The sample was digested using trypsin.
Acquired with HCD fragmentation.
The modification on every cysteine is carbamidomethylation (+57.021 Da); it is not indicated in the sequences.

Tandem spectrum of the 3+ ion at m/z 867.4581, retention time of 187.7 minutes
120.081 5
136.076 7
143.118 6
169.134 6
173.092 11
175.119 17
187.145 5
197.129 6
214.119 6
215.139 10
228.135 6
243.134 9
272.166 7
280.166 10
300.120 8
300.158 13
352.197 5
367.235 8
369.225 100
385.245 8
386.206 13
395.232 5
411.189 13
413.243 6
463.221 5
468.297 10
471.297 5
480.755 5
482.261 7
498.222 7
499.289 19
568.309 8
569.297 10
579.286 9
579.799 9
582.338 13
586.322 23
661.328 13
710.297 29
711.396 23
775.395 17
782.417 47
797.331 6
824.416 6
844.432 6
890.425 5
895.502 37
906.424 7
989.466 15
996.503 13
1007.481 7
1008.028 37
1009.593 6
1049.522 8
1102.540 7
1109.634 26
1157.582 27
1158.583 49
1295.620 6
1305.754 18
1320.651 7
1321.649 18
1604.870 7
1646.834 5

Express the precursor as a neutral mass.
2599.352 Da, from (m/z − 1.00728) × 3.

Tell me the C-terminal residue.
Arginine, symbol R.

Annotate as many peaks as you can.
y3 (369.225), y7 (782.417), y8 (895.502), y19(2+) (1008.028), y10 (1109.634), b6 (586.322), b5 (499.289), y12 (1305.754), y1 (175.119), b4 (386.206), b10 (996.503), PPSE internal (411.189), y5 (582.338), b2 (173.092), TI internal (215.139), y4 (468.297), b6-NH3 (569.297), b6-H2O (568.309), PSD internal (300.120), b5-NH3 (482.261), PSEPS internal (498.222), y15 (1604.870), VN internal (214.119), PV-CO internal (169.134), b13 (1295.620), NI internal (228.135), PV internal (197.129), TI-CO internal (187.145), y3-NH3 (352.197), a5 (471.297), ISPP internal (395.232)

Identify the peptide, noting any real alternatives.
TAVNISPPSEPSDPVTILAENVPPR (99%)

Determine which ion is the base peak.
Assignment for m/z 369.225: y3, i.e. the last 3 residues (PPR), charge 1+.

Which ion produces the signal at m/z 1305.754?
The annotation at m/z 1305.754 is y12, which stands for the last 12 residues (PVTILAENVPPR), charge 1+.

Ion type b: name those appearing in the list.
b2, b4, b5, b6, b10 and b13.

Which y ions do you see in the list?
y1, y3, y4, y5, y7, y8, y10, y12, y15 and y19.